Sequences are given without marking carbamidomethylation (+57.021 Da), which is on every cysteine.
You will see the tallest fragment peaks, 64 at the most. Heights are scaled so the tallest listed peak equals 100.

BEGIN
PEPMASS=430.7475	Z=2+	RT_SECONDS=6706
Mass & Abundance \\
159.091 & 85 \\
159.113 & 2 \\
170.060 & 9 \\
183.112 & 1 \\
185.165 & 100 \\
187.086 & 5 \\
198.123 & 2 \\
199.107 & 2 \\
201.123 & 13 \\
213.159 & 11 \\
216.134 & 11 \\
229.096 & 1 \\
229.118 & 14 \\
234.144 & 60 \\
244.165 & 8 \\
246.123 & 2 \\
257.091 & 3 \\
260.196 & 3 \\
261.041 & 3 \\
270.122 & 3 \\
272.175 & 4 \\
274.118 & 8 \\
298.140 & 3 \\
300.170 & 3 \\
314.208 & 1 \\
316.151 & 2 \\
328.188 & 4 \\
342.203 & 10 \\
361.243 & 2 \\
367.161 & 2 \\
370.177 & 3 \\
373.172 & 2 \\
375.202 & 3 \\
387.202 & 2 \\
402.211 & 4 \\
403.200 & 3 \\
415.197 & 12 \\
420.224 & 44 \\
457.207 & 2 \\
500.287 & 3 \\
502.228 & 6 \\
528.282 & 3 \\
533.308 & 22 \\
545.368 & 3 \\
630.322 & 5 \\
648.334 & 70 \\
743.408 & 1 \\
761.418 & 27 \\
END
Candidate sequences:
1. VIDLWSK [99%]
Elemental formula: C41H65N9O11 | Theoretical neutral mass: 859.4804 Da | Precursor mass error: +0.1 ppm | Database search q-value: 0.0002 | Species: Pseudomonas aeruginosa
Ions assigned:
- imm. W, 159.091
- a2, 185.165
- internal ID-CO, 201.123
- b2, 213.159
- y2-H2O, 216.134
- internal ID, 229.118
- y2, 234.144
- internal WS-CO, 246.123
- internal LW-CO, 272.175
- internal WS, 274.118
- internal LW, 300.170
- b3, 328.188
- internal IDL, 342.203
- internal LWS, 387.202
- y3-H2O, 402.211
- y3-NH3, 403.200
- internal DLW, 415.197
- y3, 420.224
- internal DLWS, 502.228
- internal IDLW, 528.282
- y4, 533.308
- y5-H2O, 630.322
- y5, 648.334
- y6-H2O, 743.408
- y6, 761.418

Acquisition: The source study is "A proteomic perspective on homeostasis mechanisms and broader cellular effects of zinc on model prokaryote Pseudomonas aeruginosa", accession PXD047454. In terms of species, the sample is from Pseudomonas aeruginosa PAO1. The sample: material: cells; medium: M9 minimal medium; time: 16 h (mid-log phase). Digestion of the proteins employed trypsin. Source instrument: Q Exactive.